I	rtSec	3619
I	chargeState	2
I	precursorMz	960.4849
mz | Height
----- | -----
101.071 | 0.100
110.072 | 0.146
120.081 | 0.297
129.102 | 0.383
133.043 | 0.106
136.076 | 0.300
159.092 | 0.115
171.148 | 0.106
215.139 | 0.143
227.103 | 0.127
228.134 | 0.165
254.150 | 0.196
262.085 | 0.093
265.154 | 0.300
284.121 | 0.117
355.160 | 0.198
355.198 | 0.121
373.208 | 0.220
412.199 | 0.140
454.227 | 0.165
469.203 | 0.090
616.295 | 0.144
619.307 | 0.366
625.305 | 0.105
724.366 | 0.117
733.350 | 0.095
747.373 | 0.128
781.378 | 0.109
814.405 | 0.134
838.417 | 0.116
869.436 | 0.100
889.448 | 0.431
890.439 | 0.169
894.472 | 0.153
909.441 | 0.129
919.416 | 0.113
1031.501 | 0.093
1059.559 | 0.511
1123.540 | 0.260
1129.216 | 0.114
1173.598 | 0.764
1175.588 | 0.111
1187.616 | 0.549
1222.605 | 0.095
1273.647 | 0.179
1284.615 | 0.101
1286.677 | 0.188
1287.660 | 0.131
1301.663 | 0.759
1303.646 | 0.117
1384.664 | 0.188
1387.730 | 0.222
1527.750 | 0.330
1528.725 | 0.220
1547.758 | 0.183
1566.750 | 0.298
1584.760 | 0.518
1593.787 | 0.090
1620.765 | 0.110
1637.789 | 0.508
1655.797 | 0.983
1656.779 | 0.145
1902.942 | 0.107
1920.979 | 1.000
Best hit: ASLTC[Carbamidomethyl]TLNGLRNPEGAVF (moderate, 75%); else ASITC[Carbamidomethyl]TLNGLRNPEGAVF (very weak, 20%)
I/L variants: identical fragment masses.
Measured neutral mass: 1918.955 Da
Matched peaks (first sequence):
265.154  y2 +VF
619.307  y6
733.350  y7 +N
889.448  y8 +R
1059.559  y10 +GL
1173.598  y11 +N
1286.677  y12 +L
1387.730  y13 +T
1547.758  y14 +C[Carbamidomethyl]
373.208  b4
747.373  b7 +C[Carbamidomethyl]TL
1031.501  b10 +NGL
1187.616  b11 +R
1301.663  b12 +N
1527.750  b14 +PE
1584.760  b15 +G
1655.797  b16 +A
254.150  b3-H2O
355.198  b4-H2O
1284.615  b12-NH3
1566.750  b15-H2O
1637.789  b16-H2O
869.436  b17-NH3(2+)
215.139  internal LT
227.103  internal PE
228.134  internal LN
262.085  internal TC[Carbamidomethyl]
284.121  internal PEG
355.160  internal PEGA
454.227  internal PEGAV
120.081  imm(F)
133.043  imm(C(cam))

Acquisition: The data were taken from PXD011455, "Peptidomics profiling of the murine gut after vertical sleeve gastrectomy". organism=Mus musculus. No protease step here; the peptides were measured undigested. The instrument in this experiment was Q Exactive.